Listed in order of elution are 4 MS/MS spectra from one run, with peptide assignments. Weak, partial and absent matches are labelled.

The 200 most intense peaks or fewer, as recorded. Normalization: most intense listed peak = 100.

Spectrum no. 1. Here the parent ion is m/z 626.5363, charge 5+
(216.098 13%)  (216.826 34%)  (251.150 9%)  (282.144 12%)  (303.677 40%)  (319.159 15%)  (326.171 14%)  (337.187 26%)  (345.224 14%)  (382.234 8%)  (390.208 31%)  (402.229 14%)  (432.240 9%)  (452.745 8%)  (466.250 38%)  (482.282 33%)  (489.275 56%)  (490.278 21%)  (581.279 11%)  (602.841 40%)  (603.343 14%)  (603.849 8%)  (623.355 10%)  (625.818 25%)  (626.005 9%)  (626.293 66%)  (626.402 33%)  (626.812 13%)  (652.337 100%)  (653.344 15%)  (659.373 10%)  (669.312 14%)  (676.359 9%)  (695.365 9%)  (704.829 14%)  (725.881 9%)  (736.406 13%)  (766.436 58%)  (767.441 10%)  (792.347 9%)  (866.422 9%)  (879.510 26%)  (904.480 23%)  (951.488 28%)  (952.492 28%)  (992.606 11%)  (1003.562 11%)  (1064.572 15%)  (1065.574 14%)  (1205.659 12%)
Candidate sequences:
1) TNGDGYKGLIHQPNTSKLPDLINGIHAVR [0.90]
Mods: none | Monoisotopic mass: 3127.6527 Da | Share of listed intensity explained: 25%
Interpreted peaks: 216.098 is b(2), 326.171 is LPD internal, 345.224 is y(3), 402.229 is y(11)^3, 482.282 is y(4), 602.841 is y(11)^2, 603.343 is y(11)^2 isotope, 603.849 is y(11)^2 2nd isotope, 659.373 is y(12)^2, 766.436 is y(7), 767.441 is y(7) isotope, 879.510 is y(8), 992.606 is y(9)

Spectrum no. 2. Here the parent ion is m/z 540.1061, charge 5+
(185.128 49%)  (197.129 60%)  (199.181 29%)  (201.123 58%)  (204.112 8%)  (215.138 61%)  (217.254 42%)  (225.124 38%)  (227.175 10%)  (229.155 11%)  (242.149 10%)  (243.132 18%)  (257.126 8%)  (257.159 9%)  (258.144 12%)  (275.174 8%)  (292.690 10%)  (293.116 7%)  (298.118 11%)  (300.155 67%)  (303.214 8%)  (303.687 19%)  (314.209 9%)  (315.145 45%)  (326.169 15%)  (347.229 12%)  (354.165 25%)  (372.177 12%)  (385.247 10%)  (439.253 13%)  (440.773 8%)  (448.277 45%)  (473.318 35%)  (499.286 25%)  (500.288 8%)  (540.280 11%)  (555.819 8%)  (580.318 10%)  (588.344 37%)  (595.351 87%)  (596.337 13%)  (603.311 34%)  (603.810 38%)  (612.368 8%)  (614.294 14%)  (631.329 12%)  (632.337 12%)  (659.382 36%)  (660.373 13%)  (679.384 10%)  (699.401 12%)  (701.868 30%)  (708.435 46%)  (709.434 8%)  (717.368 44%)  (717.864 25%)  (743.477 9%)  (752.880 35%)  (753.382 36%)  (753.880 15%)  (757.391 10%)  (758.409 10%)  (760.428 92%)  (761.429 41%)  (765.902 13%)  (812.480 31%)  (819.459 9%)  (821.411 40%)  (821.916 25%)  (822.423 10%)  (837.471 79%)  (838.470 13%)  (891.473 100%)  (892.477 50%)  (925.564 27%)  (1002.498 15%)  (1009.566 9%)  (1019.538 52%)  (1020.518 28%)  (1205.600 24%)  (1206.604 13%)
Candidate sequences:
1) LKQEISLLLQQYETEHKNLLQK [0.99]
Mods: none | Monoisotopic mass: 2695.4909 Da | Share of listed intensity explained: 18%
Interpreted peaks: 257.159 is y(2)-18, 258.144 is y(2)-17, 275.174 is y(2), 440.773 is y(7)^2, 499.286 is b(4), 500.288 is b(4) isotope, 555.819 is y(9)^2, 595.351 is b(5)-17, 612.368 is b(5), 699.401 is b(6), 701.868 is y(11)^2, 743.477 is y(6), 757.391 is y(12)-17^2, 765.902 is y(12)^2, 812.480 is b(7), 821.411 is y(13)-17^2, 821.916 is y(13)-17^2 isotope, 822.423 is y(13)-17^2 2nd isotope, 925.564 is b(8), 1009.566 is y(8)
Further peaks fit a co-eluting peptide: IADIWQMTADAVRK (3+), giving 185.128 is b(2), 300.155 is b(3), 303.214 is y(2), 473.318 is y(4), 588.344 is y(5), 659.382 is y(6), 760.428 is y(7), 891.473 is y(8), 1205.600 is y(10)

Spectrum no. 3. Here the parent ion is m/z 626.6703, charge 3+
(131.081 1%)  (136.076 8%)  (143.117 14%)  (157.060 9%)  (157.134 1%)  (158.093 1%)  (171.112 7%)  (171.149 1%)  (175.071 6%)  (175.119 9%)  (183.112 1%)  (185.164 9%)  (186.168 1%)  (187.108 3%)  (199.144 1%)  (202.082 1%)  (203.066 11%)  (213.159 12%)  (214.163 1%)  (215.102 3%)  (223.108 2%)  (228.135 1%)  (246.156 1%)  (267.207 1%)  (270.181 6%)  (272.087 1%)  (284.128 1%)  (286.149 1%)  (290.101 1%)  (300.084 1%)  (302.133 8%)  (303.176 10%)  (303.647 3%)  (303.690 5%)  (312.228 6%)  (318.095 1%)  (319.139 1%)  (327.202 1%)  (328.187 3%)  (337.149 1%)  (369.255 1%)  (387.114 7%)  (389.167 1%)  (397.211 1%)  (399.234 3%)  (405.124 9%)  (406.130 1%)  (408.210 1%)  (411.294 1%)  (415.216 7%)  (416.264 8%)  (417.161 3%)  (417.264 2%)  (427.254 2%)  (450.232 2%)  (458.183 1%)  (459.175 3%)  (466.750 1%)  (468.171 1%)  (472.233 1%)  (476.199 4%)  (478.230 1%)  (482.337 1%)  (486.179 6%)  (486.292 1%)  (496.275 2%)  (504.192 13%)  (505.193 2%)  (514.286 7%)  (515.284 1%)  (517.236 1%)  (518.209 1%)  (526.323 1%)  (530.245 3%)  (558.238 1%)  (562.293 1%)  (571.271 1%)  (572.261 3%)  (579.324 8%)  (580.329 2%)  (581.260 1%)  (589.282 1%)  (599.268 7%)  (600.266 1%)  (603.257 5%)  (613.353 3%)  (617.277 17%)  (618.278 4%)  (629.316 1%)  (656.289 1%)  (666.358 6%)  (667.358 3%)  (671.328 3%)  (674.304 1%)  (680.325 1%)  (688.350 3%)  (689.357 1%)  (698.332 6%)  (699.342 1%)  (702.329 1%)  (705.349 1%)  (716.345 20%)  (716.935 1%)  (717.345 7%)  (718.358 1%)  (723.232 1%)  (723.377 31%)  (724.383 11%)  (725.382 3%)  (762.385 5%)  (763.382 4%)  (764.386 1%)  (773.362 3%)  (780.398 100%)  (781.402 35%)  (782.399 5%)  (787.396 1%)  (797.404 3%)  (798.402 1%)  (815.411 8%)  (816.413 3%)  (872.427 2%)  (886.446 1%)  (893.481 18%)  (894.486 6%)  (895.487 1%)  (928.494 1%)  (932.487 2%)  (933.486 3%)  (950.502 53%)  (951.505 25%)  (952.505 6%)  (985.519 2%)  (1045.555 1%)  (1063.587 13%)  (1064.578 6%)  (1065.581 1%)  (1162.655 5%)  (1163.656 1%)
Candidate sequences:
1) SDSDVLVVIGIGGSYLGAR [0.99]
Mods: none | Monoisotopic mass: 1876.9894 Da | Share of listed intensity explained: 87%
Interpreted peaks: 136.076 is immonium Y, 143.117 is IG-28 internal, 158.093 is y(1)-17, 171.112 is IG internal, 171.149 is VV-28 internal, 175.071 is a(2), 175.119 is y(1), 185.164 is VL-28 internal, 186.168 is VL-28 internal isotope, 187.108 is DV-28 internal, 199.144 is VV internal, 202.082 is GGS internal, 203.066 is b(2), 213.159 is VL internal, 214.163 is VL internal isotope, 215.102 is DV internal, 228.135 is GIG internal, 246.156 is y(2), 270.181 is VIG internal, 272.087 is b(3)-18, 286.149 is y(3)-17, 290.101 is b(3), 300.084 is DSD-18 internal, 302.133 is SDV internal, 303.176 is y(3), 312.228 is VLV internal, 318.095 is DSD internal, 328.187 is DVL internal, 387.114 is b(4)-18, 399.234 is y(4)-17, 405.124 is b(4), 406.130 is b(4) isotope, 411.294 is VLVV internal, 415.216 is SDVL internal, 416.264 is y(4), 417.161 is DSDV internal, 417.264 is y(4) isotope, 427.254 is DVLV internal, 466.750 is y(10)-18^2, 476.199 is a(5), 486.179 is b(5)-18, 504.192 is b(5), 505.193 is b(5) isotope, 562.293 is y(5)-17, 579.324 is y(5), 580.329 is y(5) isotope, 589.282 is a(6), 599.268 is b(6)-18, 600.266 is b(6)-18 isotope, 617.277 is b(6), 618.278 is b(6) isotope, 666.358 is y(6), 667.358 is y(6) isotope, 688.350 is a(7), 689.357 is a(7) isotope, 698.332 is b(7)-18, 716.345 is b(7), 717.345 is b(7) isotope, 723.377 is y(7), 724.383 is y(7) isotope, 725.382 is y(7) 2nd isotope, 762.385 is y(8)-18, 763.382 is y(8)-18 isotope, 764.386 is y(8)-18 2nd isotope, 780.398 is y(8), 781.402 is y(8) isotope, 782.399 is y(8) 2nd isotope, 797.404 is b(8)-18, 798.402 is b(8)-18 isotope, 815.411 is b(8), 816.413 is b(8) isotope, 893.481 is y(9), 894.486 is y(9) isotope, 895.487 is y(9) 2nd isotope, 928.494 is b(9), 932.487 is y(10)-18, 933.486 is y(10)-17, 950.502 is y(10), 951.505 is y(10) isotope, 952.505 is y(10) 2nd isotope, 985.519 is b(10), 1063.587 is y(11), 1162.655 is y(12), 1163.656 is y(12) isotope

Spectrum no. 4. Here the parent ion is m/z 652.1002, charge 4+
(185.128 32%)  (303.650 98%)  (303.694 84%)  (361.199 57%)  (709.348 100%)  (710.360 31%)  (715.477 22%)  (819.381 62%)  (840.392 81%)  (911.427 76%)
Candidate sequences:
1) AIEGTEEVIKADLVLLAMGFTGAEK [0.60]
Interpreted peaks: 185.128 is b(2), 709.348 is y(7), 840.392 is y(8), 911.427 is y(9)

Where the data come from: The sample analysed here came from Streptococcus mutans serotype C. Recorded for this sample: material: cytoplasmic membrane; medium: Terleckyj defined medium; genotype: wild type. Proteins were subjected to digestion with trypsin. Which instrument? Q Exactive HF.